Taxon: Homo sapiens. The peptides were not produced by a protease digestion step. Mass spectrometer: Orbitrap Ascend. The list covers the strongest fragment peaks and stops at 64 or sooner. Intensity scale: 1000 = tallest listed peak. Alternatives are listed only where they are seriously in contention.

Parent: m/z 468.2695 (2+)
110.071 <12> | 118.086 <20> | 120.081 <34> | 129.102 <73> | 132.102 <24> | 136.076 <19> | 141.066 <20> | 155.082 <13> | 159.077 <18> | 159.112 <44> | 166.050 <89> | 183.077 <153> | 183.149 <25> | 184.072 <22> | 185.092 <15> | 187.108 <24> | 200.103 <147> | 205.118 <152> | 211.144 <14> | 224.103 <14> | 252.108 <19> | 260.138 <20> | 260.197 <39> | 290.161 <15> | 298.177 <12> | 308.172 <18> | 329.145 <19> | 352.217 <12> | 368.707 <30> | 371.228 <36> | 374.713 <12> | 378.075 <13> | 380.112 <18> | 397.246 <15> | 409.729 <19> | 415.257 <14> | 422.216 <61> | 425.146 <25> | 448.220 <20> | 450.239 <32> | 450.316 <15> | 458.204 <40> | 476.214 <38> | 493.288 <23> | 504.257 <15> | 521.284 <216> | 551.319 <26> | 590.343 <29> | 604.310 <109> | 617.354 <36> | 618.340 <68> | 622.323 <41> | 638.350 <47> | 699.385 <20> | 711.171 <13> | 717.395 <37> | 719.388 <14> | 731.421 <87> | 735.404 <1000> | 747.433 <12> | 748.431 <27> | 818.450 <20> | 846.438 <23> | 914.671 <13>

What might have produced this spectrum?
AVHNVPLSV [almost certain, 99%]

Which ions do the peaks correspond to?
imm(H) = 110.071; y(1) = 118.086; y(2)-H2O = 187.108; y(2) = 205.118; b(3)-H2O = 290.161; internal PLS = 298.177; b(3) = 308.172; y(4)-H2O = 397.246; b(8)++ = 409.729; y(4) = 415.257; b(4) = 422.216; a(5) = 493.288; b(5)-NH3 = 504.257; b(5) = 521.284; a(6) = 590.343; b(6) = 618.340; b(7) = 731.421; b(8) = 818.450